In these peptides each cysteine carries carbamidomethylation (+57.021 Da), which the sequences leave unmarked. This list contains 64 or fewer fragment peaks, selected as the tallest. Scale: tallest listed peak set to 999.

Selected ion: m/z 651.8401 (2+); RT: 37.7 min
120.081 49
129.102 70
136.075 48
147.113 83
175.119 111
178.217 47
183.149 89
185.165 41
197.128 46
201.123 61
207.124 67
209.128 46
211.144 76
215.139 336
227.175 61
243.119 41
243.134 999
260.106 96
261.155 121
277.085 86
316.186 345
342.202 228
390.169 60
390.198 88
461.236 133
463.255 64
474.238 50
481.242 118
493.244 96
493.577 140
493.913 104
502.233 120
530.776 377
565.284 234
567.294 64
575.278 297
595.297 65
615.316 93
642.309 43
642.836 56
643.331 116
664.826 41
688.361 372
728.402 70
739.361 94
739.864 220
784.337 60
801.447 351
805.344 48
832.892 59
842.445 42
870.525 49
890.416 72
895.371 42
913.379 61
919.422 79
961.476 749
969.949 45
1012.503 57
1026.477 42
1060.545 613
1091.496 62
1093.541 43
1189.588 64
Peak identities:
147.113	y1
261.155	y2
390.198	y3
461.236	y4
575.278	y5
688.361	y6
801.447	y7
961.476	y8
481.242	y8²⁺
1060.545	y9
530.776	y9²⁺
1189.588	y10
595.297	y10²⁺
243.134	b2
342.202	b3
502.233	b4
615.316	b5
728.402	b6
842.445	b7
129.102	y1-H2O
215.139	a2
474.238	a4
642.836	prec-H2O²⁺
643.331	prec-NH3²⁺
227.175	int LL
260.106	int VC
Best match: LEVCLLNAENK, 0.99
Molecular formula: C55H95N15O19S
Error: +0.5 ppm
Intensity explained: 66%
Bonds covered: 10 of 10
Neutral mass: 1301.666 Da
Stretches of unproven order: none

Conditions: Sample conditions: run type: standard. How were the ions fragmented? By HCD. Material: synthetic peptides.